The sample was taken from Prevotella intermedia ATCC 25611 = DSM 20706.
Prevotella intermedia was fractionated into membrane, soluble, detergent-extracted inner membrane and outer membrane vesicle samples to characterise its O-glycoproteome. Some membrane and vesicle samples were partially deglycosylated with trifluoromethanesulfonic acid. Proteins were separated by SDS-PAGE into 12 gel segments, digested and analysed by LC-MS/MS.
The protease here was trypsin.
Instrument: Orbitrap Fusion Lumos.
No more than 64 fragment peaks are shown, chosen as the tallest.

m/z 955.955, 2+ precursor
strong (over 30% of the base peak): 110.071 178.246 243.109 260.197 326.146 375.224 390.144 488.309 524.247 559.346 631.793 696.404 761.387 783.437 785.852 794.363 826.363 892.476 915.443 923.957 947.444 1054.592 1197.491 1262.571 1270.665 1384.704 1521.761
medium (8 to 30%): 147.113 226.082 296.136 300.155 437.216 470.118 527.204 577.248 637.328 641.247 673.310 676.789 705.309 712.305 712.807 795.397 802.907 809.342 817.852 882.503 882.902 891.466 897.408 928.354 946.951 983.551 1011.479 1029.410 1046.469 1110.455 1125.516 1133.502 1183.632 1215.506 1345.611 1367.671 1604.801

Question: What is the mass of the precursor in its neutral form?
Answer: 1909.895 Da = 2 × (m/z − 1.00728).

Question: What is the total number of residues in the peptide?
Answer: 17 residues in total.

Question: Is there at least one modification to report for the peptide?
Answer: Yes, the peptide carries oxidation on M3.

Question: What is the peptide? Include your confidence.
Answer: NQM(ox)HNSEATVSHALDIK - confident

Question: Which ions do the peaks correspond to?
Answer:
- 147.11: y_1
- 260.20: y_2
- 375.22: y_3
- 488.31: y_4
- 559.35: y_5
- 696.40: y_6
- 783.44: y_7
- 882.50: y_8
- 983.55: y_9
- 1054.59: y_10
- 1183.63: y_11
- 1270.67: y_12
- 1384.70: y_13
- 1521.76: y_14
- 761.39: y_14^2
- 243.11: b_2
- 390.14: b_3
- 527.20: b_4
- 641.25: b_5
- 928.35: b_8
- 1029.41: b_9
- 1215.51: b_11
- 676.79: b_12^2
- 712.31: b_13^2
- 826.36: b_15^2
- 882.90: b_16^2
- 1367.67: y_13-NH3
- 1604.80: y_15-CH4SO
- 226.08: b_2-NH3
- 326.15: b_3-CH4SO
- 577.25: b_5-CH4SO
- 1110.46: b_10-H2O
- 1197.49: b_11-H2O
- 817.85: b_15-NH3^2
- 923.96: precursor-CH4SO^2
- 946.95: precursor-H2O^2
- 947.44: precursor-NH3^2
- 296.14: SHA internal
- 300.16: ALD internal
- 437.22: HALD internal
- 110.07: imm(H)
- 712.81: b_13^2 iso1

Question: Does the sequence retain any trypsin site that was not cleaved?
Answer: No.

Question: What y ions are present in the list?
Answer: y1, y2, y3, y4, y5, y6, y7, y8, y9, y10, y11, y12, y13 and y14.

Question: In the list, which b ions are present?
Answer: b2, b3, b4, b5, b8, b9, b11, b12, b13, b15 and b16.